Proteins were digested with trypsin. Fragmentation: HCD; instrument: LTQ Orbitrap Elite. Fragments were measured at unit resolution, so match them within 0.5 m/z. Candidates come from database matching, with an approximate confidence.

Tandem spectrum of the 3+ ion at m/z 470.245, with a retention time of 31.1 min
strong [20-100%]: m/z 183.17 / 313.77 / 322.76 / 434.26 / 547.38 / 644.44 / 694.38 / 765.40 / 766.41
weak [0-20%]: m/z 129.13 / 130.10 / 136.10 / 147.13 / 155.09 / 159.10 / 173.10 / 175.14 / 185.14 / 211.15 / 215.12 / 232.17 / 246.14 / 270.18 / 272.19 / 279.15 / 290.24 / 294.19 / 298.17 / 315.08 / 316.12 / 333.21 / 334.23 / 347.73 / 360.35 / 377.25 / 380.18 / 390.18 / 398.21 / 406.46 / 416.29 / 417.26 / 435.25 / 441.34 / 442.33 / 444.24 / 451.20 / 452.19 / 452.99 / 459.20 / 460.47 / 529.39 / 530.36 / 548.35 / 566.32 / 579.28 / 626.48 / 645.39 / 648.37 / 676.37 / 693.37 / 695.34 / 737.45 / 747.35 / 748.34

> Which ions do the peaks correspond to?
y1 175.14, y2 232.17, y3 333.21, y4 434.26, y5 547.38, y6 644.44, y6 2+ 322.76, b4 579.28, b4 2+ 290.24, b5 694.38, b5 2+ 347.73, b6 765.40, y2-NH3 215.12, y5-H2O 529.39, y6-H2O 2+ 313.77, b2-NH3 298.17, b3-H2O 398.21, b5-H2O 676.37, b6-H2O 747.35, imm Y 136.10, imm W 159.10, y4 M+1 435.25, y5 M+1 548.35, y6 M+1 645.39, b5 M+1 695.34, b6 M+1 766.41

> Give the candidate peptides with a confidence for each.
KWTYDAPLTTGR
Assignment confidence: 0.99
Alternative assignments: nothing close

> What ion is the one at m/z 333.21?
The signal at m/z 333.21 corresponds to y3, namely the last 3 residues (TGR), charge 1+.